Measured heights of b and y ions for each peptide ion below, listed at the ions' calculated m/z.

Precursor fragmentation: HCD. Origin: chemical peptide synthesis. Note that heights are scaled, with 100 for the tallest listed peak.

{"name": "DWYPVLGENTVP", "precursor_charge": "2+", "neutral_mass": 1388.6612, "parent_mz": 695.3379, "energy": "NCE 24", "mz": [116.071,302.114,465.177,774.382,925.499,1175.537,1274.605], "ab": [100,65,24,14,16,20,15], "annotation": ["y1","b2","b3","b6","y9","b10","b11"]}

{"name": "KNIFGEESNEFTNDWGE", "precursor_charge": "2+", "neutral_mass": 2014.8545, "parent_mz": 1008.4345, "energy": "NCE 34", "mz": [148.060,205.082,243.145,356.229,391.161,503.298,506.188,560.319,574.765,689.362,721.279,818.404,905.436,1019.479,1148.522,1295.590], "ab": [46,44,46,96,99,78,22,26,26,54,19,54,31,35,100,44], "annotation": ["y1","y2","b2","b3","y3","b4","y4","b5","b10^2+","b6","y6","b7","b8","b9","b10","b11"]}

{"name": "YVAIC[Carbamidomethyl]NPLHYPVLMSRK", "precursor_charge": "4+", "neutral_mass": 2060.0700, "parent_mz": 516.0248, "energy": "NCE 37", "mz": [147.113,263.139,303.214,334.176,390.246,415.749,497.281,521.286,565.811,634.370,670.879,727.900,733.439,807.916,830.492,864.458,899.976,993.555,1130.614,1243.698,1340.751], "ab": [28,27,4,9,9,7,3,32,11,40,14,7,9,20,100,4,3,46,26,6,9], "annotation": ["y1","b2","y2","b3","y3","y7^2+","y8^2+","y4","y9^2+","y5","y11^2+","y12^2+","y6","y13^2+","y7","y14^2+","y15^2+","y8","y9","y10","y11"]}

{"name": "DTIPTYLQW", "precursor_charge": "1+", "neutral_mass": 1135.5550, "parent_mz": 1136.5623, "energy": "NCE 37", "mz": [205.097,217.082,330.166,333.156,446.240,609.303,691.330,807.404], "ab": [40,100,61,63,10,7,20,11], "annotation": ["y1","b2","b3","y2","y3","y4","b6","y6"]}

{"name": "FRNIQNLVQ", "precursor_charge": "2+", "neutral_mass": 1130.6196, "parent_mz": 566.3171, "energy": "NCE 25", "mz": [147.076,246.145,304.177,330.185,359.229,387.206,418.220,443.748,493.283,531.304,601.330,659.362,773.405,886.489,985.558], "ab": [28,10,2,1,1,36,1,95,31,6,1,23,46,100,97], "annotation": ["y1","y2","b2","b5^2+","y3","b6^2+","b3","b7^2+","b8^2+","b4","y5","b5","b6","b7","b8"]}

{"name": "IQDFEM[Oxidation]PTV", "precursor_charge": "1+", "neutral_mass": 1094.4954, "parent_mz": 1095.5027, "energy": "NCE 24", "mz": [316.187,463.222,592.265,633.288,739.333,780.323,854.360,877.376,978.424], "ab": [13,31,7,7,5,100,12,4,13], "annotation": ["y3","y4","y5","b5","y6","b6","y7","b7","b8"]}

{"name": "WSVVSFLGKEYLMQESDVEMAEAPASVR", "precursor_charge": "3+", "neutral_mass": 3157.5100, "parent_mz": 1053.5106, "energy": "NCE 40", "mz": [175.119,274.119,373.187,529.309,600.346,729.389,800.426,931.467,1060.509,1159.578,1361.637], "ab": [100,42,28,85,99,45,45,54,47,25,18], "annotation": ["y1","b2","b3","y5","y6","y7","y8","y9","y10","y11","y13"]}

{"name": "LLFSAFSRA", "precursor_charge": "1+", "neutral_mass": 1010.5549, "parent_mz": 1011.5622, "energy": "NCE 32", "mz": [227.175,246.156,333.188,374.244,461.276,480.257,532.313,551.294,638.326,679.381,766.413,785.394,922.515], "ab": [59,18,19,35,35,26,45,22,19,15,10,19,100], "annotation": ["b2","y2","y3","b3","b4","y4","b5","y5","y6","b6","b7","y7","b8"]}

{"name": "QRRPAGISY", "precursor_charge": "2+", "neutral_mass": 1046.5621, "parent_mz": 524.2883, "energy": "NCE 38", "mz": [182.081,269.113,269.664,285.167,305.183,333.693,390.235,433.751,439.219,441.268,460.259,538.321,607.309,609.358,666.379,779.464], "ab": [78,100,1,7,4,23,16,70,1,13,7,1,8,1,2,1], "annotation": ["y1","y2","b4^2+","b2","b5^2+","b6^2+","b7^2+","b8^2+","y4","b3","y8^2+","b4","y6","b5","b6","b7"]}

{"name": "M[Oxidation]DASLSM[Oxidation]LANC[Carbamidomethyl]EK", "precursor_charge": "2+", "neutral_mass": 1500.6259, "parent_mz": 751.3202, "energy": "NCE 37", "mz": [147.113,263.070,276.155,334.107,421.139,436.186,550.229,621.255,621.266,734.350,881.374,881.386,968.418,1081.502,1168.534,1239.571,1354.598], "ab": [12,100,8,52,12,38,43,41,41,22,6,6,15,4,5,2,1], "annotation": ["y1","b2","y2","b3","b4","y3","y4","b6","y5","y6","b8","y7","y8","y9","y10","y11","y12"]}

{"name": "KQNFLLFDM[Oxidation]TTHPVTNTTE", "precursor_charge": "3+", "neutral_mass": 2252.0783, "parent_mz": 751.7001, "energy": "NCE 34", "mz": [148.060,249.108,257.161,518.272,631.356,744.440,746.866,844.927,891.509,952.472,1006.536], "ab": [100,56,7,9,22,19,4,10,6,10,7], "annotation": ["y1","y2","b2","b4","b5","b6","b12^2+","b14^2+","b7","b16^2+","b8"]}